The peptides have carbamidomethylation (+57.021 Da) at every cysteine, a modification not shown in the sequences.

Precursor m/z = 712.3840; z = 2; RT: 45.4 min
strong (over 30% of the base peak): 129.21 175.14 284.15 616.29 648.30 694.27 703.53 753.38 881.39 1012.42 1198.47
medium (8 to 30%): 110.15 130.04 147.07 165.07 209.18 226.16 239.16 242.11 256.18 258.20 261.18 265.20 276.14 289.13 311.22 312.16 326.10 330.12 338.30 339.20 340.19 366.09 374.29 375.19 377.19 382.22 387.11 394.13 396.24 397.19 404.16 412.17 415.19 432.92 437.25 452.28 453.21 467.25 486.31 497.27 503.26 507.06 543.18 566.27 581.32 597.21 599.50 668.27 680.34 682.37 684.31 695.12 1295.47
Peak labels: 175.14 (y(1)), 276.14 (y(2)), 404.16 (y(3)), 503.26 (y(4)), 616.29 (y(5)), 753.38 (y(6)), 377.19 (y(6)^2), 881.39 (y(7)), 1012.42 (y(8)), 1198.47 (y(9)), 1295.47 (y(10)), 648.30 (y(10)^2), 226.16 (b(2)), 412.17 (b(3)), 543.18 (b(4)), 387.11 (y(3)-NH3), 394.13 (b(3)-H2O), 703.53 (prec-H2O^2)
Best match: KPWMQHLVQTR [near certain, 99%]
Modifications: none | Formula: C64H102N20O15S | Explained intensity: 46% | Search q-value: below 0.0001 | Species: Salmonella phage | Observed mass: 1422.753 Da | Residues the ladder does not order: none

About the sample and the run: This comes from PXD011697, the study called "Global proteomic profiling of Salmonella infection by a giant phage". Sample origin: Salmonella phage SPN3US. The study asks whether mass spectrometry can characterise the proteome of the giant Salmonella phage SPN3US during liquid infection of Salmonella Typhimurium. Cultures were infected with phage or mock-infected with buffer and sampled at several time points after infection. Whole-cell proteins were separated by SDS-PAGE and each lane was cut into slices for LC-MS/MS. The enzyme used for digestion was trypsin. MS/MS acquired on Orbitrap Fusion Lumos. The fragment scans are low resolution (about ±0.5 m/z).